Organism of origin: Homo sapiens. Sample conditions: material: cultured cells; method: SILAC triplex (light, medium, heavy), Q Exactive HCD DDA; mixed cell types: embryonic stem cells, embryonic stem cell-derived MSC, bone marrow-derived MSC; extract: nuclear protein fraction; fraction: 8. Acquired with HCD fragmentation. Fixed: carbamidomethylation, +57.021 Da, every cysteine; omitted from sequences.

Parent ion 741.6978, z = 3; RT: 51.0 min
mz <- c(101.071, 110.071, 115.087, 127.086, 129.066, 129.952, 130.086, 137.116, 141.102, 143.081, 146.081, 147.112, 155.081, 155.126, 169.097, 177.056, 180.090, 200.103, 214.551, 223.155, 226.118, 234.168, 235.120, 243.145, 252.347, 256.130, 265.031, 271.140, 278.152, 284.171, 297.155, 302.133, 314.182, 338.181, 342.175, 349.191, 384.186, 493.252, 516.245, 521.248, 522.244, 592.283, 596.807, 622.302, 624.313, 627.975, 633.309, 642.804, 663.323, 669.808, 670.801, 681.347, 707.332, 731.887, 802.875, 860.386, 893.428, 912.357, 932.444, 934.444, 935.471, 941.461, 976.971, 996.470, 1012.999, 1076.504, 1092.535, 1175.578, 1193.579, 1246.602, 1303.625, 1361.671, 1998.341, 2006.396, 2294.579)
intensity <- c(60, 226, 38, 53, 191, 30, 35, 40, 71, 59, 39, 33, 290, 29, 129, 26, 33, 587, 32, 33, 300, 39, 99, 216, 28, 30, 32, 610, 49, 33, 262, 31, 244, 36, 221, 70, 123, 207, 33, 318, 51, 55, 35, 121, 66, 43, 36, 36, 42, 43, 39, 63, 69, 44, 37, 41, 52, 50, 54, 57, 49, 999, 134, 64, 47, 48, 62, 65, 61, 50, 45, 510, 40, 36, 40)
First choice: AGAAAPASQHPATGTGAVQTEAMK
Confidence in the match: highly likely, 90%
Backbone bonds with an ion: 11 of 23; Protein: Caprin-1 (CAPRIN1, Q14444); Location: 32-55; Protein's organism: Homo sapiens; Precursor neutral mass: 2222.072 Da
Peak labels:
101.07: a2
110.07: imm. H
115.09: AA-CO internal
129.07: b2
130.09: y1-NH3
141.10: AP-CO internal
143.08: AA internal
147.11: y1
169.10: AP internal
200.10: b3
235.12: HP internal
243.15: a4
256.13: PAS internal
271.14: b4
278.15: y2
302.13: TEA internal
314.18: a5
342.18: b5
349.19: y3
384.19: PASQ internal
521.25: PASQH internal
681.35: y14++
707.33: y6
932.44: y19-H2O++
941.46: y19++
976.97: y20++
1092.54: y11
1175.58: y12-H2O
1193.58: y12
1246.60: y13-H2O
1361.67: y14